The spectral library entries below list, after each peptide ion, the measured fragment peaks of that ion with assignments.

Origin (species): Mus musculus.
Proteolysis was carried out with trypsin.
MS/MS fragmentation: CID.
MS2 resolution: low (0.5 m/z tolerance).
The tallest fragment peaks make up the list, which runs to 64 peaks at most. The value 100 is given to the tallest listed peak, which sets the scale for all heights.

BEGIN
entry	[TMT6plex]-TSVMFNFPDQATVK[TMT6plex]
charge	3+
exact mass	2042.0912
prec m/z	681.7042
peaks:
(825.6 100) <b13-H2O(2+)>
(376.2 47) <y1>
(734.5 45) <b11(2+)>
(675.8 37) <p-H2O(3+)>
(494.4 25) <y7(2+)>
(834.6 19) <b13(2+)>
(785.0 18) <b12(2+)>
(672.9 16)
(576.2 16) <y3>
(670.0 14)
(528.6 14) <b7(2+)>
(1056.2 14) <b7>
(776.1 12) <b12-H2O(2+) or b12-NH3(2+)>
(1057.5 12)
(475.2 12) <y2>
(485.4 11) <y7-H2O(2+)>
(377.2 9) <y1 isotope>
(529.5 8)
(987.3 8) <y7>
(909.2 6) <b6>
(577.3 6)
(567.9 6) <y8(2+)>
(648.4 5)
(647.2 5) <y4>
(976.3 4)
(1075.3 4)
(453.3 4)
(988.3 4) <y7 isotope>
(910.2 4) <b6 isotope>
(1208.4 4)
(558.2 4) <y3-H2O>
(699.4 4)
(664.2 4)
(488.6 4)
(687.2 4)
(698.7 4)
(666.8 3)
(1188.4 3)
(969.3 3) <y7-H2O>
(341.1 3)
(1206.2 3)
(1205.3 3)
(625.2 3)
(660.3 3)
(661.2 2)
(1207.3 2)
(520.1 2)
(476.3 2) <y2 isotope>
(795.1 2) <b5>
(933.2 2)
(816.9 2)
(643.7 2)
(970.4 2)
(317.2 2)
(726.0 2)
(1046.3 2)
(230.1 2)
(558.8 2)
(559.4 2)
(1204.4 2)
(1133.3 2)
(455.3 2)
(521.0 2)
(677.0 2)
END
Confidence: very high, 99%

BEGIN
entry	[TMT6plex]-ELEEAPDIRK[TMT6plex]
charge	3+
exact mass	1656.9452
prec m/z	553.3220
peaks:
(323.4 100) <y3(2+)>
(1013.6 41) <b7>
(464.9 36) <y6(2+)>
(517.8 28)
(730.3 14) <b4>
(750.8 10)
(376.4 6) <y1>
(322.8 5)
(529.4 4) <y7(2+)>
(752.3 4)
(544.6 4)
(230.2 4)
(288.3 4)
(532.2 4)
(487.3 3)
(547.2 3)
(751.7 3)
(801.4 3) <b5>
(490.4 3)
(515.4 3) <y2-NH3>
(731.2 3) <b4 isotope>
(601.4 3) <b3>
(650.8 3)
(253.2 2)
(534.2 2)
(420.8 2)
(548.5 2)
(359.3 2)
(521.5 2)
(535.2 2)
(533.0 2)
(542.5 2)
(650.1 2)
(538.5 2)
(488.5 2)
(518.8 2)
(641.7 2)
(612.6 1)
(314.9 1)
(535.9 1)
(500.8 1)
(526.5 1)
(541.1 1)
(562.5 1)
(506.7 1)
(471.3 1)
(511.1 1)
(517.2 1)
(270.3 1)
(537.0 1)
(1012.5 1)
(505.1 1)
(508.9 1)
(473.4 1)
END
Confidence: very high, 99%